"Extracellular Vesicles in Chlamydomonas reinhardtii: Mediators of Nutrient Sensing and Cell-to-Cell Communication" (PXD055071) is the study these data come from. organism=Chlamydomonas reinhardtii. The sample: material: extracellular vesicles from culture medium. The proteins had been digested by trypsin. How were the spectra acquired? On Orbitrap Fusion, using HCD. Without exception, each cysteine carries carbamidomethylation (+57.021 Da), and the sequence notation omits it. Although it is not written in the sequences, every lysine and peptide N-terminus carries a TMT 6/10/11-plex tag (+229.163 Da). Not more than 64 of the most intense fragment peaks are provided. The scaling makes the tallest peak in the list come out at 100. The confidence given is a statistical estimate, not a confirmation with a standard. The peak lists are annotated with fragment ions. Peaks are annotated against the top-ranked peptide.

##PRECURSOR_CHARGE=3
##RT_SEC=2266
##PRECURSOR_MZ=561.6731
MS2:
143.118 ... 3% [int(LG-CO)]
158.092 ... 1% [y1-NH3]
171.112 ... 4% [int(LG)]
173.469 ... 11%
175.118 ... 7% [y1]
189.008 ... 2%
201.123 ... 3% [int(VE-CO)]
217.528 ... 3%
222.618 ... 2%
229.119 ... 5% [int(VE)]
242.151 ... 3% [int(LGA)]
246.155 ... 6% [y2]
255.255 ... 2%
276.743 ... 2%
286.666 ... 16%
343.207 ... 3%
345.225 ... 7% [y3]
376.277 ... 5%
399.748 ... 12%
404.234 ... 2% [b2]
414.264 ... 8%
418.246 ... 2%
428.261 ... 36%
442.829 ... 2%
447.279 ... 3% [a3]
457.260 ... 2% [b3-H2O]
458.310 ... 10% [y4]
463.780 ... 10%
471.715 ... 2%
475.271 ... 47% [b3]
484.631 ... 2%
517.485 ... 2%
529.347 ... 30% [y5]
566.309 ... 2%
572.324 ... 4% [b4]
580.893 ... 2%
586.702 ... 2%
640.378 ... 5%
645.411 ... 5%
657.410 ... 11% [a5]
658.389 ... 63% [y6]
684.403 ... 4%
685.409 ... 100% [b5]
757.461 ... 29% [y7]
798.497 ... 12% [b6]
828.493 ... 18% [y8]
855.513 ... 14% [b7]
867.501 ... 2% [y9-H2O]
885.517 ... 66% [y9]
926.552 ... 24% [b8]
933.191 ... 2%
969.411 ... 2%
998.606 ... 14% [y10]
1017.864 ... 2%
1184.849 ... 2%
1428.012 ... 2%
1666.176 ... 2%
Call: SSAPLLGAVEALVAR
Reliability: 99%
PTMs: only the fixed ones | Elemental formula: C72[13C]4H132N19[15N]O22 | Theoretical neutral mass: 1681.9930 Da | Error: +2.7 ppm | Bonds covered: 13 of 14 | Protein match: Protein OSCP1 (CHLRE_17g732100v5, A0A2K3CR17) | Organism: Chlamydomonas reinhardtii | Measured neutral mass: 1681.997 Da